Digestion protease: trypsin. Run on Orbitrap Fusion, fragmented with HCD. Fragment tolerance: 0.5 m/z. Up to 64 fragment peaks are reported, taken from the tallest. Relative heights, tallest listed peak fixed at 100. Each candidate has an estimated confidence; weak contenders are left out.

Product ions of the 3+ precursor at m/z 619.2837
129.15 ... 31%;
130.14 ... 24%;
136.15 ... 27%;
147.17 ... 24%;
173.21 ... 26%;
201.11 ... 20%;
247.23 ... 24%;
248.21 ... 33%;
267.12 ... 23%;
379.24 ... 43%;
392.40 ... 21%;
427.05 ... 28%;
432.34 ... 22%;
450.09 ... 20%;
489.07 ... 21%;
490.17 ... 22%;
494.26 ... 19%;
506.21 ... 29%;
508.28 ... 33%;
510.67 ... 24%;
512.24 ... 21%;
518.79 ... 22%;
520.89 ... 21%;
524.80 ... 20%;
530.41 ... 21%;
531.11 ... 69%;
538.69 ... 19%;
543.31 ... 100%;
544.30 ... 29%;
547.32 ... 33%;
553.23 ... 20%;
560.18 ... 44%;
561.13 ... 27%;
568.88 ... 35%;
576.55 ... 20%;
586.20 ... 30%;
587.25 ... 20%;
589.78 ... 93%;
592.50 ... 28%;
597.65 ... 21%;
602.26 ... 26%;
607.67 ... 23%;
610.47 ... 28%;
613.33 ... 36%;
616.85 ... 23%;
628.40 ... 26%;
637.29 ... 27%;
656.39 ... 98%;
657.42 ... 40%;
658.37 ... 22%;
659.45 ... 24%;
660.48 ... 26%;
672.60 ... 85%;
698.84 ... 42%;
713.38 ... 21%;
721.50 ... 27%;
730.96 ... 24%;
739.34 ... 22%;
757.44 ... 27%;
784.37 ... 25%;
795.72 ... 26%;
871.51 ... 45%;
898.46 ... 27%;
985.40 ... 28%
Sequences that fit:
1) RPTGMLTNSNM(+15.99)EEMTK	high, 98%
Backbone bonds with an ion: 11 of 15; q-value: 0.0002; Precursor neutral mass: 1854.829 Da; Residues whose order the peaks leave open: R1-M5
Ions assigned:
129.15 a1 or y1-H2O
147.17 y1
248.21 y2
379.24 y3
508.28 y4
543.31 b5
544.30 b5 M+1
610.47 b11++
613.33 parent-H2O+++
628.40 a6
637.29 y5
656.39 b6
739.34 b13++ or b7-H2O
757.44 b7
784.37 y6
871.51 b8
898.46 y7
985.40 y8